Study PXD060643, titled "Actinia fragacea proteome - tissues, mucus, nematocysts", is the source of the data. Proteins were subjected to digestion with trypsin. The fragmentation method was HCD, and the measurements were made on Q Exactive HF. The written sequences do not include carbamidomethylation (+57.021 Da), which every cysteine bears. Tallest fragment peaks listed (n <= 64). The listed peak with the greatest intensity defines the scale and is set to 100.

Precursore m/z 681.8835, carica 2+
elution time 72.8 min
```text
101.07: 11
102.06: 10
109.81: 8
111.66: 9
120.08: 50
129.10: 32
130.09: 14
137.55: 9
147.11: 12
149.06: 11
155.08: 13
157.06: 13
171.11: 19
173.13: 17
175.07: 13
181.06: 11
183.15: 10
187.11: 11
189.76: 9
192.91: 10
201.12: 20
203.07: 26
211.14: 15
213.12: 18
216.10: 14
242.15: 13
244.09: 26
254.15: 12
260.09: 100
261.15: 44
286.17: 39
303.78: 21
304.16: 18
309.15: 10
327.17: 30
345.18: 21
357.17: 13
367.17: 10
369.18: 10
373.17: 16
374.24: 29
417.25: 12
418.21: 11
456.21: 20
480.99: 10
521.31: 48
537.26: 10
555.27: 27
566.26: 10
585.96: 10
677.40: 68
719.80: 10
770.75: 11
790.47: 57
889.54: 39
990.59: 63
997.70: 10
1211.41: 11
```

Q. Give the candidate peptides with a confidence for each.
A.
1. SDGLTVIGVFLNK - 99%

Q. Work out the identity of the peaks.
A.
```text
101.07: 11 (unassigned)
102.06: 10 (unassigned)
109.81: 8 (unassigned)
111.66: 9 (unassigned)
120.08: 50 (immonium F)
129.10: 32 (y1-H2O)
130.09: 14 (y1-NH3)
137.55: 9 (unassigned)
147.11: 12 (y1)
149.06: 11 (unassigned)
155.08: 13 (unassigned)
157.06: 13 (unassigned)
171.11: 19 (int. GL)
173.13: 17 (int. TV-CO)
175.07: 13 (a2)
181.06: 11 (unassigned)
183.15: 10 (unassigned)
187.11: 11 (unassigned)
189.76: 9 (unassigned)
192.91: 10 (unassigned)
201.12: 20 (int. TV)
203.07: 26 (b2)
211.14: 15 (unassigned)
213.12: 18 (unassigned)
216.10: 14 (unassigned)
242.15: 13 (unassigned)
244.09: 26 (unassigned)
254.15: 12 (unassigned)
260.09: 100 (b3)
261.15: 44 (y2)
286.17: 39 (unassigned)
303.78: 21 (unassigned)
304.16: 18 (int. GVF)
309.15: 10 (unassigned)
327.17: 30 (unassigned)
345.18: 21 (a4)
357.17: 13 (unassigned)
367.17: 10 (unassigned)
369.18: 10 (unassigned)
373.17: 16 (b4)
374.24: 29 (y3)
417.25: 12 (int. IGVF)
418.21: 11 (unassigned)
456.21: 20 (b5-H2O)
480.99: 10 (unassigned)
521.31: 48 (y4)
537.26: 10 (unassigned)
555.27: 27 (b6-H2O)
566.26: 10 (unassigned)
585.96: 10 (unassigned)
677.40: 68 (y6)
719.80: 10 (unassigned)
770.75: 11 (unassigned)
790.47: 57 (y7)
889.54: 39 (y8)
990.59: 63 (y9)
997.70: 10 (unassigned)
1211.41: 11 (unassigned)
```

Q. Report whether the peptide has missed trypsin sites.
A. Missed cleavages: none.

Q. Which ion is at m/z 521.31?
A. Ion y4 is the peak at m/z 521.31: the last 4 residues (FLNK), charge 1+.

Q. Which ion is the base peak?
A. For m/z 260.09, the assignment is b3: the first 3 residues (SDG), charge 1+.

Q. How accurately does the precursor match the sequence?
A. Computed m/z 681.8850, giving -2.2 ppm error.